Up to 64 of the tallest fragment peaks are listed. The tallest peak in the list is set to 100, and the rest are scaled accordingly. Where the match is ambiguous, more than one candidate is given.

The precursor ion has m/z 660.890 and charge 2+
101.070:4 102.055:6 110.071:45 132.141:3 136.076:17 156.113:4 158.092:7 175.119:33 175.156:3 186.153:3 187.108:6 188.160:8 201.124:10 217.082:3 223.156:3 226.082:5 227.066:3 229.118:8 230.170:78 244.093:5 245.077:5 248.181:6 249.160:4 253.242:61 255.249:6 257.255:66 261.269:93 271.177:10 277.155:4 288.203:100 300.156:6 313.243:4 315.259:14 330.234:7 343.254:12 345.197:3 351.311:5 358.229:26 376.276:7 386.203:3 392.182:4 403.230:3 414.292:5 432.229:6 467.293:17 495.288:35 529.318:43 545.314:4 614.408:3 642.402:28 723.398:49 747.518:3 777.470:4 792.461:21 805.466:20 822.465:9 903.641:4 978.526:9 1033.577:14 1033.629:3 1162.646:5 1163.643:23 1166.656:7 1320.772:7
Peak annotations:
y_1 175.119
y_2 288.203
y_3 403.230
y_6 792.461
y_8 978.526
b_1 343.254
b_2 414.292
b_3 529.318
b_4 642.402
b_5 805.466
b_7 1033.577
y_1-NH3 158.092
y_2-NH3 271.177
y_3-NH3 386.203
a_1 315.259
a_4 614.408
a_5 777.470
prec 1320.772
int(ADL) 300.156
int(DLY) 392.182
Y immonium 136.076
tag ion 230.170
Best candidate: [+229.1629]-IADLYIDLR (0.99)
Chemical formula: C58[13C]4H102N13[15N]O17
Matched intensity: 43%
Bond coverage: 8 of 8

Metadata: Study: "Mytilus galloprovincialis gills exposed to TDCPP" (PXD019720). Organism(s): Mytilus galloprovincialis. Sample details: run type: fraction series; material: gills; mixed conditions: control, solvent control (acetone) and TDCPP 10 µg/L at 7 and 28 days; extract: high pH reversed-phase peptide fraction; fraction: fraction 5. Digestion enzyme: trypsin. Instrument used: LTQ Orbitrap Elite.